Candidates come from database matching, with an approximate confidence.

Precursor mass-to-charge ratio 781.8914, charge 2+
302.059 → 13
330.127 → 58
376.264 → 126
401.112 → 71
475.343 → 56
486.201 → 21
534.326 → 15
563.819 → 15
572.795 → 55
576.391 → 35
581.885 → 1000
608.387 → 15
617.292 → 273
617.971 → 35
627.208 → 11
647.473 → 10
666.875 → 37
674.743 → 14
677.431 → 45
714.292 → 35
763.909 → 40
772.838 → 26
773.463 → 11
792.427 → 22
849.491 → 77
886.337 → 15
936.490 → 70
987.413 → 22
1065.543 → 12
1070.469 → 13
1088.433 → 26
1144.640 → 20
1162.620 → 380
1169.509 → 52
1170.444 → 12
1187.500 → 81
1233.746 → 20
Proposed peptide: DDVAPESGDTTVK(+229.16)
Certainty: 99%
Could also be: none in contention
PTMs: a TMT 6/10/11-plex tag on K13
Formula: C62[13C]4H108N15[15N]O27
Monoisotopic mass: 1561.7674 Da
Error: +0.5 ppm
Share of listed intensity explained: 43%
Cleavages seen: 10 of 12
Protein match: Ribosomal L1 domain-containing protein 1 (RSL1D1, O76021)
Position in protein: 319-331
Observed mass: 1561.768 Da
Ion assignments: 330.127 -> b3; 376.264 -> y1; 475.343 -> y2; 572.795 -> y9-H2O++; 576.391 -> y3; 666.875 -> y11++; 677.431 -> y4; 714.292 -> b7; 849.491 -> y6; 886.337 -> b9; 936.490 -> y7; 987.413 -> b10; 1065.543 -> y8; 1070.469 -> b11-H2O; 1088.433 -> b11; 1144.640 -> y9-H2O; 1162.620 -> y9; 1169.509 -> b12-H2O; 1187.500 -> b12

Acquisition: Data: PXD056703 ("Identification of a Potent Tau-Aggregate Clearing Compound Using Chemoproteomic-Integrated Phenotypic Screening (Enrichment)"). In terms of species, the sample is from Homo sapiens. Live SH-SY5Y cells treated with probe (5 µM) ± competitor (25 µM) 30 min; lysis, CuAAC click to biotin-azide, MeOH/CHCl3 precipitation, reduction/alkylation, streptavidin enrichment, on-bead trypsin digestion, TMT labelling, fractionation; Orbitrap Fusion Lumos. Recorded for this sample: strain: SH-SY5Y; material: cell lysate; extract: streptavidin enrichment of probe-labelled proteins. The proteins were cleaved with trypsin. Mass spectrometer: Orbitrap Fusion Lumos. Fragmentation method: CID.